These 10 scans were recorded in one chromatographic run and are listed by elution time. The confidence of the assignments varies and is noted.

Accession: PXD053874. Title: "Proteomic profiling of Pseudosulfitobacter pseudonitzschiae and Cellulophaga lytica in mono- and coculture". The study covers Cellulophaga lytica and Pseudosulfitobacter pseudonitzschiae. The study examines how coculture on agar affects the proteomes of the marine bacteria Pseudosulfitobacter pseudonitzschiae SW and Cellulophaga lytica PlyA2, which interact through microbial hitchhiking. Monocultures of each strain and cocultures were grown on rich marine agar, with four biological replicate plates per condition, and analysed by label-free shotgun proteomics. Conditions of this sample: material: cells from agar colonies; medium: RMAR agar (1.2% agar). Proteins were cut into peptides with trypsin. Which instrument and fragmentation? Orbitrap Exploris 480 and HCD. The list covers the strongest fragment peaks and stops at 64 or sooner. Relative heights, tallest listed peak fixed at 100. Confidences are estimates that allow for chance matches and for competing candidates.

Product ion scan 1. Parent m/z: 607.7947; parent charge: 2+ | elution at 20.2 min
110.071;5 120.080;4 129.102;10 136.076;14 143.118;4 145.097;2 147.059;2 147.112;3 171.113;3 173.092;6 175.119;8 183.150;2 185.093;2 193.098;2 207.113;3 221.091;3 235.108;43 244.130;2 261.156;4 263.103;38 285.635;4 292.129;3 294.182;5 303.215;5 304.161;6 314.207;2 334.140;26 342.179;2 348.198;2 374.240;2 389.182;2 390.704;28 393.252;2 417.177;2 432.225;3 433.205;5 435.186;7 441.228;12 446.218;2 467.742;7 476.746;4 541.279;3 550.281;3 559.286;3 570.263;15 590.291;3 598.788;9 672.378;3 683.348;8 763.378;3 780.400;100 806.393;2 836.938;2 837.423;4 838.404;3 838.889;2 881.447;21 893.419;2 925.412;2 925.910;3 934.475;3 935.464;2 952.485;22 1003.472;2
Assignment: DFATPLHEER
Estimated confidence: near certain, 99%
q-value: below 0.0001
Species: Cellulophaga lytica
Explained peaks: y6 = 780.400, a2 = 235.108, b2 = 263.103, y6^2 = 390.704, b3 = 334.140, y8 = 952.485, y7 = 881.447, y4 = 570.263, y7^2 = 441.228, precursor-H2O^2 = 598.788, y5 = 683.348, y1 = 175.119, y8-H2O^2 = 467.742, b4 = 435.186, y2 = 304.161, internal-AT = 173.092, y3 = 433.205, immonium H = 110.071, y8^2 = 476.746, immonium F = 120.080, y6-NH3 = 763.378, y8-H2O = 934.475, y9-H2O^2 = 541.279, y7-H2O^2 = 432.225, y9^2 = 550.281, b4-H2O = 417.177, y5^2 = 342.179, internal-AT-CO = 145.097, b8-H2O = 893.419, y8-NH3 = 935.464

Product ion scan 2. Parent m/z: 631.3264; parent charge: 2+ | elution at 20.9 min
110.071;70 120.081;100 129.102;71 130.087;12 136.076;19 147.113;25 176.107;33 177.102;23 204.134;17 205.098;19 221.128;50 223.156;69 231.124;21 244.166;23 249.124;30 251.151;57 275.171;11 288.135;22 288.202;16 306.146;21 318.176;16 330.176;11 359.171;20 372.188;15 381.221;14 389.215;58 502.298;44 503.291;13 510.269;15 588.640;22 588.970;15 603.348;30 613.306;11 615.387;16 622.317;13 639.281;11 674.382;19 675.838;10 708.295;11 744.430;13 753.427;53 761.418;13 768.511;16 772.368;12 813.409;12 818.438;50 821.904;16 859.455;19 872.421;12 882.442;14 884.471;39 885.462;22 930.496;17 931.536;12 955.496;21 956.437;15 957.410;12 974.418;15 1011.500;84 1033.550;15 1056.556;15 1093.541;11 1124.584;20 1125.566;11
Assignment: HISEFSVDTVK
Estimated confidence: very likely, 90%
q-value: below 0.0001
Species: Cellulophaga lytica
Explained peaks: immonium F = 120.081, y9 = 1011.500, y1-H2O = 129.102, immonium H = 110.071, a2 = 223.156, y7-H2O^2 = 389.215, b2 = 251.151, y1 = 147.113, y10 = 1124.584, precursor-H2O^2 = 622.317, y1-NH3 = 130.087
Likely interfering peptide: FTVEGHTDSVGSATLNQK, charge 3, m/z 630.98; its peaks: b2 = 249.124, y2 = 275.171, y4 = 502.298, y5 = 603.348, y6 = 674.382, y7 = 761.418, b7 = 772.368, y8 = 818.438, b9 = 974.418

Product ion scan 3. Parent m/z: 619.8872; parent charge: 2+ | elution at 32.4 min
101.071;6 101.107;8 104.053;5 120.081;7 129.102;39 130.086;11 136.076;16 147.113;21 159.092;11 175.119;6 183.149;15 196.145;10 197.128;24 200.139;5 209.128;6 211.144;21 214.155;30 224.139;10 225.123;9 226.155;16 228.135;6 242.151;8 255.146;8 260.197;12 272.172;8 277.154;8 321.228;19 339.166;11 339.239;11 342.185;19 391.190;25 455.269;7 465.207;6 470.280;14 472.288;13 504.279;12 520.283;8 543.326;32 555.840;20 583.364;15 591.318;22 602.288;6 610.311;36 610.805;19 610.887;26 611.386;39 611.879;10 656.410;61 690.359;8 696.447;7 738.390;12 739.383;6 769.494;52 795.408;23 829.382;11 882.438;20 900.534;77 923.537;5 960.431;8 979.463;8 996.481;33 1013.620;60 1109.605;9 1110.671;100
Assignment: KPLMILASLPR
Estimated confidence: near certain, 99%
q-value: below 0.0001
Species: Cellulophaga lytica
Explained peaks: y10 = 1110.671, y8 = 900.534, y6 = 656.410, y9 = 1013.620, y7 = 769.494, y5 = 543.326, precursor-H2O^2 = 610.887, internal-PL = 211.144, y10^2 = 555.840, b3-H2O = 321.228, internal-PLM = 342.185, b2 = 226.155, b5 = 583.364, internal-PL-CO = 183.149, b4 = 470.280, y4 = 472.288, b3 = 339.239, a1 = 101.107, y2 = 272.172, y2-NH3 = 255.146, internal-PLMI = 455.269, b6 = 696.447, y1 = 175.119, b2-NH3 = 209.128, immonium M = 104.053
Likely interfering peptide: QLNSGFAEMLK, charge 2, m/z 619.32; its peaks: y1 = 147.113, b2 = 242.151, y2 = 260.197, y4 = 520.283, y5 = 591.318, y6 = 738.390, y7 = 795.408, y8 = 882.438, y9 = 996.481

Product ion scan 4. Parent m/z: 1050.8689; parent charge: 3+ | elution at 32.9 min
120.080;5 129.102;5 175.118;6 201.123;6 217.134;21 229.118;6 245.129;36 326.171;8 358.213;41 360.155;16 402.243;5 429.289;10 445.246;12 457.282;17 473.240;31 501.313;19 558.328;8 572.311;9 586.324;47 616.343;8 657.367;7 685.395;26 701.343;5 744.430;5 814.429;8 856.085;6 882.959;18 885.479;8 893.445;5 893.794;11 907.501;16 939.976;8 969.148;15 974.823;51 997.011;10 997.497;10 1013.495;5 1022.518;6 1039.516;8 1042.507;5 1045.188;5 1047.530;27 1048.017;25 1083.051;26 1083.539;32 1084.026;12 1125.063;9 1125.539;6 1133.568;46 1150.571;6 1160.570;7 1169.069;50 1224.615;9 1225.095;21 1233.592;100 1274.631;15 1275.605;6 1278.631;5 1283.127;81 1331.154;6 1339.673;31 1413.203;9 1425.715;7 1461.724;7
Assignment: LDPFLVEATATNNPNKFQQDYKDVNIR
Estimated confidence: near certain, 99%
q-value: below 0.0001
Species: Cellulophaga lytica
Explained peaks: y21^2 = 1233.592, y22^2 = 1283.127, y25^3 = 974.823, y20^2 = 1169.069, b5 = 586.324, y19^2 = 1133.568, internal-PFL = 358.213, internal-PF = 245.129, y23^2 = 1339.673, b4 = 473.240, y17^2 = 1047.530, y18^2 = 1083.051, b6 = 685.395, internal-PF-CO = 217.134, y21-NH3^2 = 1225.095, y4 = 501.313, y14^2 = 882.959, internal-PFLV = 457.282, y7 = 907.501, internal-DPF = 360.155, y22-NH3^2 = 1274.631, y7-H2O^2 = 445.246, y16^2 = 997.011, y24^2 = 1413.203, y19-NH3^2 = 1125.063, y21-H2O^2 = 1224.615, y5 = 616.343, b3 = 326.171, b7 = 814.429, b8 = 885.479, y15^2 = 939.976, a5 = 558.328, y20-NH3^2 = 1160.570, y11 = 1425.715, y25^2 = 1461.724, b2 = 229.118, y23-NH3^2 = 1331.154, y1 = 175.118, y9 = 1150.571, a2 = 201.123, y8 = 1022.518, y10 = 1278.631, immonium F = 120.080, y6 = 744.430, y3 = 402.243, precursor-NH3^3 = 1045.188

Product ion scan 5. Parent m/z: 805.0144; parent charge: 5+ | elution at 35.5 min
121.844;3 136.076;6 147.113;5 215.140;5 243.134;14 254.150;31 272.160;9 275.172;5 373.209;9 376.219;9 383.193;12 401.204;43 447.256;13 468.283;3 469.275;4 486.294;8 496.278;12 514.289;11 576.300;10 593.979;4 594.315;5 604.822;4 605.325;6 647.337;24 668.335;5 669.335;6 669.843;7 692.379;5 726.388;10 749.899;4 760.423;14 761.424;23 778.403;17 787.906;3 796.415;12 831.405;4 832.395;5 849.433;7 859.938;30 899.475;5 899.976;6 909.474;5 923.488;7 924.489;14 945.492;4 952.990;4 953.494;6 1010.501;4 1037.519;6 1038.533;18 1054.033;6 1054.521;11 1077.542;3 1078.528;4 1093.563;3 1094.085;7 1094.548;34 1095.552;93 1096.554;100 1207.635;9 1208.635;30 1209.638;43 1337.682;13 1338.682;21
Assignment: NAATEKVNSLKDALASTTVSDSVYGDLTRPGQPMSIGAR
Estimated confidence: toss-up, 60%
Explained peaks: y21-H2O^2 = 1094.548, y16^2 = 859.938, y15^2 = 778.403, y11-H2O^2 = 576.300, b17-NH3^2 = 849.433, b18-NH3^2 = 899.976, y20^2 = 1054.033, y18^2 isotope = 953.494, immonium Y = 136.076, y17^2 = 909.474, y24^3 = 832.395, b18-H2O^2 = 899.475, y13^2 = 692.379, y18^2 = 952.990, y14^2 = 749.899, y19^2 = 1010.501, b22-H2O^2 = 1093.563
Likely interfering peptide: GTIEIGNYIAEATQK, charge 2, m/z 804.42; its peaks: y1 = 147.113, b3 = 272.160, y2 = 275.172, y3 = 376.219, b4 = 401.204, y4 = 447.256, b5 = 514.289, y6 = 647.337, y7 = 760.423, y8 = 923.488, y11 = 1207.635

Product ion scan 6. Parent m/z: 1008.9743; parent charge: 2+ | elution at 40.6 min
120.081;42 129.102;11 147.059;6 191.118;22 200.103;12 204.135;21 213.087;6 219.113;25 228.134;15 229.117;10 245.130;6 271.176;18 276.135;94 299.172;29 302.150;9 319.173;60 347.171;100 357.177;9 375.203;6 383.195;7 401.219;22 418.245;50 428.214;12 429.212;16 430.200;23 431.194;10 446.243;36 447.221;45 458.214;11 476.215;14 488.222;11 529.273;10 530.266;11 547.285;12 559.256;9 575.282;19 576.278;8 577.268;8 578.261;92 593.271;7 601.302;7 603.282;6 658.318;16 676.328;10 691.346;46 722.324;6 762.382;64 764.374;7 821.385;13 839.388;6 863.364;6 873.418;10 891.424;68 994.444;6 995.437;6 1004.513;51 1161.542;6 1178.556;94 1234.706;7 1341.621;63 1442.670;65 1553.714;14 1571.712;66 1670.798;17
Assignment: FAGAVETYC[+71.0371]IEALMQDGK
Estimated confidence: very likely, 90%
Species: Cellulophaga lytica
Explained peaks: b4 = 347.171, b3 = 276.135, y10 = 1178.556, y5 = 578.261, y8 = 891.424, y13 = 1571.712, y12 = 1442.670, y7 = 762.382, y11 = 1341.621, y9 = 1004.513, a5 = 418.245, y6 = 691.346, y4 = 447.221, immonium F = 120.081, b5 = 446.243, internal-AGAV = 299.172, b2 = 219.113, a2 = 191.118, y2 = 204.135, b6 = 575.282, b7-H2O = 658.318, y4-H2O = 429.212, internal-GAV = 228.134, b8-H2O = 821.385, internal-AGA = 200.103, a6 = 547.285, y1-H2O = 129.102, internal-C[+71.0371]IEA = 488.222, internal-VE = 229.117, b7 = 676.328, y8-H2O = 873.418, internal-GAVE = 357.177, b8 = 839.388, b9-H2O = 995.437, internal-LM = 245.130

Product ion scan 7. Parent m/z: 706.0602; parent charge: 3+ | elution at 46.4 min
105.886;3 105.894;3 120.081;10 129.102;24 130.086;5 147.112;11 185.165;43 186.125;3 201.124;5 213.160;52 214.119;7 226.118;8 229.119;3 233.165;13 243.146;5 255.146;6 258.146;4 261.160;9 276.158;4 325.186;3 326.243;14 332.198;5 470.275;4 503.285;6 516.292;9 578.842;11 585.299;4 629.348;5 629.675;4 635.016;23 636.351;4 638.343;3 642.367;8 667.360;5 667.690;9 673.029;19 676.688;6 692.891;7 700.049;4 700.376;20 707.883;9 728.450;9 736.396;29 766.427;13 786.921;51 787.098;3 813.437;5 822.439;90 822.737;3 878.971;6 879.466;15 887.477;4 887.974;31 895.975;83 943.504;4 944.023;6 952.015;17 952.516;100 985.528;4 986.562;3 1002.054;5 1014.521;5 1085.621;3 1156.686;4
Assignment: LVLFATGMGNIRDVIPFPR
Estimated confidence: very likely, 90%
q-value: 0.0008
Species: Cellulophaga lytica
Explained peaks: y17^2 = 952.516, y15^2 = 822.439, y16^2 = 895.975, b2 = 213.160, y14^2 = 786.921, a2 = 185.165, y13^2 = 736.396, b3 = 326.243, internal-LF-CO = 233.165, immonium F = 120.081, internal-LF = 261.160, y12^2 = 707.883, y4 = 516.292, y6 = 728.450, y11^2 = 642.367, y2-NH3 = 255.146, y18^2 = 1002.054, y15-H2O^2 = 813.437, internal-LFA = 332.198, y17-H2O^2 = 943.504

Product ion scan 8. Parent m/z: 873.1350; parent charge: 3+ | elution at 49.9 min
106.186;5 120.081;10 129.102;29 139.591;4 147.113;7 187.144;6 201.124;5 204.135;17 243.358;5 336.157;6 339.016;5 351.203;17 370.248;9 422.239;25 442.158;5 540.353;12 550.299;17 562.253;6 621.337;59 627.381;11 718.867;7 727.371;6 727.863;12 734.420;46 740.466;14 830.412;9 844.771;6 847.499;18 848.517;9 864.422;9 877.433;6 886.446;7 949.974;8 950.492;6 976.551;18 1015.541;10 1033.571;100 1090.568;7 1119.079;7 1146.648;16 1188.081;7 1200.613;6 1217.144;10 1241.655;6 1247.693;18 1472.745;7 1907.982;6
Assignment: IKQVASISANNDETIGELIAQAFGK
Estimated confidence: near certain, 99%
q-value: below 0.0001
Species: Cellulophaga lytica
Explained peaks: y10 = 1033.571, y6 = 621.337, y7 = 734.420, y1-H2O = 129.102, y4 = 422.239, y8 = 847.499, y12 = 1247.693, y9 = 976.551, y5 = 550.299, y2 = 204.135, y3 = 351.203, y11 = 1146.648, b7 = 740.466, b5 = 540.353, b14-NH3^2 = 727.863, b6 = 627.381, immonium F = 120.081, y10-H2O = 1015.541, b3 = 370.248, y1 = 147.113, b14-H2O^2 = 727.371, b12 = 1241.655, b17-NH3^2 = 877.433, internal-SI = 201.124

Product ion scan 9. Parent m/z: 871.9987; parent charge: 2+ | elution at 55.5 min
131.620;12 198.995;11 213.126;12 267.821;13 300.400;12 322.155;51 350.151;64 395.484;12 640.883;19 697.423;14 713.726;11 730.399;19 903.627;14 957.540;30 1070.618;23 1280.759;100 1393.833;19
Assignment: WYLPLINLGVNALEK
Estimated confidence: very likely, 90%
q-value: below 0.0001
Species: Cellulophaga lytica
Explained peaks: y12 = 1280.759, b2 = 350.151, a2 = 322.155, y9 = 957.540, b9 = 1070.618, y7 = 730.399, y12^2 = 640.883, y13 = 1393.833, y13^2 = 697.423

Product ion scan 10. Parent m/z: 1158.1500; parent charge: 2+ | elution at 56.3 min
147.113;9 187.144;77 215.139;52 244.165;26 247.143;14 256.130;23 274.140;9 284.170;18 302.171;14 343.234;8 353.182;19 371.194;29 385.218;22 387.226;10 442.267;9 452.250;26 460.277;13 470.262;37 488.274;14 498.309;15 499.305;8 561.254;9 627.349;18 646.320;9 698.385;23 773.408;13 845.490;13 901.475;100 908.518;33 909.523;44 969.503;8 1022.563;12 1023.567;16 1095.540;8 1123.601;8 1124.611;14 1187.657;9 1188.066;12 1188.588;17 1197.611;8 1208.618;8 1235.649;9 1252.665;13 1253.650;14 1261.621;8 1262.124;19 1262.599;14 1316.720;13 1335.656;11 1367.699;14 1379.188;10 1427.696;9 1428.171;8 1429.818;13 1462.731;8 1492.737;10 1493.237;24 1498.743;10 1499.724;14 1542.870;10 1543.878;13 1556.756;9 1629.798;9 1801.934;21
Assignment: ITTDTAAVILETIQGGAGFIVPK
Estimated confidence: very likely, 90%
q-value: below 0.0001
Species: Cellulophaga lytica
Explained peaks: a2 = 187.144, b2 = 215.139, y2 = 244.165, b8 = 773.408, y15 isotope = 1543.878, y14 = 1429.818, y13 = 1316.720, y9 = 845.490, y15 = 1542.870, y1 = 147.113, y3 = 343.234
Likely interfering peptide: TLSSVINSFFGTNQLSQFMDQTNPLAEITHK, charge 3, m/z 1156.91; its peaks: y2 = 284.170, b3 = 302.171, y3 = 385.218, b5 = 488.274, y5 = 627.349, y6 = 698.385, y8 = 908.518, y9 = 1022.563